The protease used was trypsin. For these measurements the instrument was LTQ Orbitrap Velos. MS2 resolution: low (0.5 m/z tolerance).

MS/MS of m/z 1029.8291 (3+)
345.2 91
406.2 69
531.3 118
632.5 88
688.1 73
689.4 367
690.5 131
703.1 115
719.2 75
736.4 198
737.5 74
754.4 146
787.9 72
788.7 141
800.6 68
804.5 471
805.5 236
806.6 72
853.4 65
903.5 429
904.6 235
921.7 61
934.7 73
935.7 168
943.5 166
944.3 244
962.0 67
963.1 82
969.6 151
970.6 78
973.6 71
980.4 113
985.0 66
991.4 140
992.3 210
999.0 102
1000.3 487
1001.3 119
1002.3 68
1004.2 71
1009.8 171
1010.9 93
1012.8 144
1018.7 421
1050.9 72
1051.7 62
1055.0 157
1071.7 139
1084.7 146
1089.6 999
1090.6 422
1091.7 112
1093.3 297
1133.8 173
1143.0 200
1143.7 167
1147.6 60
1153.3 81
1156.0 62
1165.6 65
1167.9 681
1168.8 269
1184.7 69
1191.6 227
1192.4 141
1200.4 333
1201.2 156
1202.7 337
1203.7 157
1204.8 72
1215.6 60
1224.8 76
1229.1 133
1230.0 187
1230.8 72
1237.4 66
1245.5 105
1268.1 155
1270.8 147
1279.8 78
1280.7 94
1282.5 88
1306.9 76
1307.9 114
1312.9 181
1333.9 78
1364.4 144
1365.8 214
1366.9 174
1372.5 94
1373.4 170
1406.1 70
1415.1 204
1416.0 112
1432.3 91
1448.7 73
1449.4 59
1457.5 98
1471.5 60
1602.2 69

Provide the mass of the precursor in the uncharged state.
3086.465 Da, the result of (m/z minus 1.00728) times 3.

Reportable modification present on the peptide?
No reportable modification.

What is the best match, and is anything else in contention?
#1 QMYMSLPQGEKVQAMYIWVDGTGEGLR: almost certain

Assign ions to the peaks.
345.2: y3 or y7++
406.2: b3-NH3
531.3: y5
632.5: y6
689.4: y7
690.5: y7 isotope
736.4: b6-H2O
737.5: b6-H2O isotope
754.4: b6
804.5: y8
805.5: y8 isotope
903.5: y9
904.6: y9 isotope
934.7: b16-H2O++
943.5: b16++
962.0: y17++
1000.3: b17++
1055.0: y19++
1089.6: y10
1090.6: y10 isotope
1093.3: b18++
1133.8: b19-H2O++
1147.6: b10-H2O
1165.6: b10
1167.9: y21++
1184.7: y11-H2O
1200.4: b20++
1202.7: y11
1203.7: y11 isotope
1268.1: y23++
1307.9: b23++
1365.8: y12
1366.9: y12 isotope
1372.5: b24++
1415.1: y25++
1457.5: b26++